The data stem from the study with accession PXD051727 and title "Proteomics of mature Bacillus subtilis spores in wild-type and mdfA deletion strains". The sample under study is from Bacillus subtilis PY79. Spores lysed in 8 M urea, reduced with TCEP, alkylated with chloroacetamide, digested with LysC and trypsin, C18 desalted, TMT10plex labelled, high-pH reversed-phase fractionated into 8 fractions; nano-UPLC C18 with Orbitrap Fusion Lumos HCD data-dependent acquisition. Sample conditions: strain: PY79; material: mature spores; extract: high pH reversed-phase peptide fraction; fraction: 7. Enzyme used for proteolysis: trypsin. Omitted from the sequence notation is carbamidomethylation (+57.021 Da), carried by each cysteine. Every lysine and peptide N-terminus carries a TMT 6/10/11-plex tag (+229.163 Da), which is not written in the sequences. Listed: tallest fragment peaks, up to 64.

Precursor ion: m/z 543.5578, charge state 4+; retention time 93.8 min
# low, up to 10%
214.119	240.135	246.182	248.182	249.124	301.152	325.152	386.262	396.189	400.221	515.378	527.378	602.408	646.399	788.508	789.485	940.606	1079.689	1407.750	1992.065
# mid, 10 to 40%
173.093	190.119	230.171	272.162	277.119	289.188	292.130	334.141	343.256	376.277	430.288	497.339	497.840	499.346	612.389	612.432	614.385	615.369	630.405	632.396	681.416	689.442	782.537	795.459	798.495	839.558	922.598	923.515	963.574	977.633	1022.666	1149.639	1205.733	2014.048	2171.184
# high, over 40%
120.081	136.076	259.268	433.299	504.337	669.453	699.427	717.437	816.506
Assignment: ISLSSVFEGVGAYQAGK (prob. 99%)
PTMs: only the fixed ones
Chemical formula: C93[13C]8H161N21[15N]2O29
Theoretical neutral mass: 2170.2040 Da
Error: -0.9 ppm
Matched intensity: 63%
Backbone bonds with an ion: 13 of 16
Protein's organism: Bacillus subtilis
Precursor neutral mass: 2170.202 Da
Residues the ladder does not order: L3-S4, E8-G9, G11-A12
Annotation:
120.08  F immonium
136.08  Y immonium
214.12  internal GVG
230.17  cleaved tag
249.12  internal FE-CO
277.12  internal FE
292.13  internal YQ
334.14  internal FEG
343.26  b1
376.28  y1
430.29  b2
433.30  y2
504.34  y3
515.38  a3
602.41  a4
612.39  b4-H2O
614.39  y4-H2O
615.37  y4-NH3
630.41  b4
632.40  y4
689.44  a5
699.43  b5-H2O
717.44  b5
788.51  a6
795.46  y5
798.50  b6-H2O
816.51  b6
923.52  y7
963.57  b7
1149.64  b9